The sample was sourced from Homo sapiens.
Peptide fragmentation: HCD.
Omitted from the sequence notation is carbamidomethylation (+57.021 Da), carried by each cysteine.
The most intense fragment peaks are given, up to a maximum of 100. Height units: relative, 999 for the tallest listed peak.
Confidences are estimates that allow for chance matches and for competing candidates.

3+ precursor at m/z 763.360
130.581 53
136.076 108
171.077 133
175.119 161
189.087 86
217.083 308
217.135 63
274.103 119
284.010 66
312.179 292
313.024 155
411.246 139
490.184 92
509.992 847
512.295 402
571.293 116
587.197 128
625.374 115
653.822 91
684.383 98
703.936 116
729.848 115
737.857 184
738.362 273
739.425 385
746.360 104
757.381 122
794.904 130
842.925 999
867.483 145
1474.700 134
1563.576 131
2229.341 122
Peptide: TDGTDNPLSGGDQYQNITVHR 99%
Elemental formula: C94H146N30O37
Calculated mass: 2287.0465 Da
Bond coverage: 12 of 20
Species: Homo sapiens
Neutral mass: 2287.058 Da
Marked peaks: 136.076 imm(Y), 175.119 y1, 189.087 a2, 217.083 b2, 274.103 b3, 312.179 y2, 411.246 y3, 490.184 b5, 512.295 y4, 571.293 y9-17^2, 587.197 b6-17, 625.374 y5, 737.857 y13^2, 738.362 y13^2 iso1, 739.425 y6, 842.925 y15^2, 867.483 y7, 1474.700 y13